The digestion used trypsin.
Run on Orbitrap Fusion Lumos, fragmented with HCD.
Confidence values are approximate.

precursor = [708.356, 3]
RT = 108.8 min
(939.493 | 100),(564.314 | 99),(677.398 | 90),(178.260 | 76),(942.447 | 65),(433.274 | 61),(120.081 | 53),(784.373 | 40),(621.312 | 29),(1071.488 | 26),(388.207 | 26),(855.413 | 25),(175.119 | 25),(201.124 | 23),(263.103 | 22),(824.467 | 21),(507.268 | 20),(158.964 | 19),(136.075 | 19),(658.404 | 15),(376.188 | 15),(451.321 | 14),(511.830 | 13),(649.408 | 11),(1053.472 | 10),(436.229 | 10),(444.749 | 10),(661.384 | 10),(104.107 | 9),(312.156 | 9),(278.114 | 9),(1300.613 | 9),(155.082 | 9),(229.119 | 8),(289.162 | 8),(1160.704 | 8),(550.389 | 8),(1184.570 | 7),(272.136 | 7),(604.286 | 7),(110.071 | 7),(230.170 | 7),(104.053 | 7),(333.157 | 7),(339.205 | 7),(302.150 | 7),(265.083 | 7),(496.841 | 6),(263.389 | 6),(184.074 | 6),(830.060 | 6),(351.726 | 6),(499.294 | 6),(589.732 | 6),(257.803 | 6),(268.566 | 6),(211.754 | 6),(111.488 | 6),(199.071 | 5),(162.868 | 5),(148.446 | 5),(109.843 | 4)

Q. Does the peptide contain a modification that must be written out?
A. Yes; a TMTpro tag on the N-terminus.

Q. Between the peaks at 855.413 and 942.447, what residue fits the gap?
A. The difference is 87.034, which corresponds to serine (S), residue mass 87.032.

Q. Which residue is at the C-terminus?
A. Arginine, i.e. R.

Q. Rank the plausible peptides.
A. (tmtpro)-QMLFDLESAYNAFNR
Certainty: confident, 99%
Runners-up: n/a

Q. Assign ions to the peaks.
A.
175.119 y(1)
289.162 y(2)
436.229 y(3)
507.268 y(4)
621.312 y(5)
784.373 y(6)
855.413 y(7)
942.447 y(8)
1071.488 y(9)
1184.570 y(10)
433.274 b(1)
564.314 b(2)
677.398 b(3)
824.467 b(4)
939.493 b(5)
272.136 y(2)-NH3
604.286 y(5)-NH3
1053.472 y(9)-H2O
649.408 a(3)
201.124 internal-DL-CO
229.119 internal-DL
263.103 internal-FD
278.114 internal-YN
333.157 internal-NAF
376.188 internal-LFD
104.053 M immonium
120.081 F immonium
136.075 Y immonium

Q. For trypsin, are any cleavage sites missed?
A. Zero.

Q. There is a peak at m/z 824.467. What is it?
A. The signal at m/z 824.467 corresponds to b(4), namely the first 4 residues (QMLF), charge 1+.

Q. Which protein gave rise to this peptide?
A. Vacuolar protein sorting-associated protein 28 homolog (Vps28, Q9D1C8), residues 203 to 217.

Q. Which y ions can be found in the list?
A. y1, y2, y3, y4, y5, y6, y7, y8, y9 and y10.